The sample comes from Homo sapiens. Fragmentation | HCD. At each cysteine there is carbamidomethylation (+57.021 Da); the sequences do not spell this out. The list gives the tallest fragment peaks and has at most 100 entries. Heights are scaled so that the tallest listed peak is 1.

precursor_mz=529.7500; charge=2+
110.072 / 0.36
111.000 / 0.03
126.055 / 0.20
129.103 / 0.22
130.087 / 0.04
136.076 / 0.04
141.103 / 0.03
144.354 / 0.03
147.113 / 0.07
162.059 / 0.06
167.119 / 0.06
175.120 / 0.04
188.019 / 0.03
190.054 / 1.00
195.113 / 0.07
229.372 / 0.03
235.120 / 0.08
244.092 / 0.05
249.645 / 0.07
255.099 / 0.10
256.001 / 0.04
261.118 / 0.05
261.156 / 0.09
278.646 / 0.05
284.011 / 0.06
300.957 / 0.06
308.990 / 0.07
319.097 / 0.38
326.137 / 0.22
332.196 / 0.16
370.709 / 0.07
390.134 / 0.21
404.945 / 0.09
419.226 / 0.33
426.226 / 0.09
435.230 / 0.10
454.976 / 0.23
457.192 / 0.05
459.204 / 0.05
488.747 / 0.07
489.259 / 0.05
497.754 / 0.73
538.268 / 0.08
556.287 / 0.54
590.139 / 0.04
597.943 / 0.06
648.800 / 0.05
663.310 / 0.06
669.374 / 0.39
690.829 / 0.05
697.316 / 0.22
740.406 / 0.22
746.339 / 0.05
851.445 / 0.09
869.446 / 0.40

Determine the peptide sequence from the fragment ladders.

Precursor m/z 529.7500 at 2+ works out to 1057.485 Da neutral mass.

For the y series, read from the C-terminus and start from water plus a proton (19.018):
y1 147.113: +128.095 = K
y(n) 261.156: +114.043 = a mass that would fit N, or G + G
y(n) 332.196: +71.040 = A
y(n) 419.226: +87.030 = S
y(n) 556.287: +137.061 = H
y(n) 669.374: +113.087 = L/I
y(n) 740.406: +71.032 = A
y(n) 869.446: +129.040 = E
What is left from the last y ion to MH+: 189.05 = M(+15.99) with the terminal +42.01

The b series goes from the N-terminus, and its starting value is a proton (1.007):
b1 190.054: +189.047 = M(+15.99) with the terminal +42.01
b2 319.097: +129.043 = E
b3 390.134: +71.037 = A

These singly charged ions give only part of the sequence: [Acetyl]-M[Oxidation]EALHSA[114.043]K. Each L may be isoleucine.

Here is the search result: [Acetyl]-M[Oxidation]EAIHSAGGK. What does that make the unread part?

- GG: calculated 114.043, observed 114.043
Its calculated mass is 1057.486 Da, and the precursor gives 1057.485.

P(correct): 0.99
Interpreted peaks: immonium H (110.072) | y1-18 (129.103) | y1-17 (130.087) | y1 (147.113) | a1 (162.059) | b1 (190.054) | b2-64 (255.099) | y3 (261.156) | y6^2 (278.646) | b2 (319.097) | b3-64 (326.137) | y4 (332.196) | y8^2 (370.709) | b3 (390.134) | y5 (419.226) | y9-18^2 (426.226) | y9^2 (435.230) | p-64^2 (497.754) | y6-18 (538.268) | y6 (556.287) | b6-64 (663.310) | y7 (669.374) | y8 (740.406) | y9-18 (851.445) | y9 (869.446)